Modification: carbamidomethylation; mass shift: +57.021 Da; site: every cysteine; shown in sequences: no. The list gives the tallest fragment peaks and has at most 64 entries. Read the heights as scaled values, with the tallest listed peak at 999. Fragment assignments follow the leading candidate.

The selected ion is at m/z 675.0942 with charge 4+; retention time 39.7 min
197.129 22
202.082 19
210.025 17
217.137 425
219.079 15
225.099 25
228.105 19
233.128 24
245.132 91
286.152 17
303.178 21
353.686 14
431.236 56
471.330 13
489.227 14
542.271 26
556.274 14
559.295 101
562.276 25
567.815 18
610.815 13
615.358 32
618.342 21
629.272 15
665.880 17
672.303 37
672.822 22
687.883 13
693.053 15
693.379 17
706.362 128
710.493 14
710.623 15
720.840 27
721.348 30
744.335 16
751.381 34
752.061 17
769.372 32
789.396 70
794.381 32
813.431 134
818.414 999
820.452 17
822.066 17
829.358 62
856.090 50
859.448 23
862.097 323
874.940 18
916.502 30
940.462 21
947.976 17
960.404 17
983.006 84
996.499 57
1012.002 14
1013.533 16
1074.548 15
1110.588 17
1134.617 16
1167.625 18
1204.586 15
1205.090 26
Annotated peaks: 303.178 (y2 +QR) | 431.236 (y3 +Q) | 559.295 (y4 +Q) | 706.362 (y5 +F) | 353.686 (y5++) | 916.502 (y7 +PL) | 1167.625 (y10 +GPP) | 983.006 (y16++) | 751.381 (y18+++ +MR) | 789.396 (y19+++ +N) | 818.414 (y20+++ +S) | 862.097 (y21+++ +M) | 245.132 (b2 +LM) | 794.381 (b13++) | 562.276 (b14+++ +P) | 996.499 (b17++ +PPL) | 286.152 (y2-NH3) | 542.271 (y4-NH3) | 940.462 (b8-H2O) | 217.137 (a2) | 202.082 (internal-SN) | 219.079 (internal-MS) | 489.227 (internal-SNMR)
Candidate: LMSNMRPQDSWR(me2)GPPPLFQQQR
Match confidence: 75%
Runners-up: none of these (25%)
Precursor neutral mass: 2696.348 Da

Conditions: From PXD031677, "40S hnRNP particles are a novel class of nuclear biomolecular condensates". The sample is from Homo sapiens. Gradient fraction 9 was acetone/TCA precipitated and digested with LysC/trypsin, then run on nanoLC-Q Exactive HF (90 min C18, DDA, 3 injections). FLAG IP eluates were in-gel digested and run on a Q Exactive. Proteolytic enzyme: trypsin.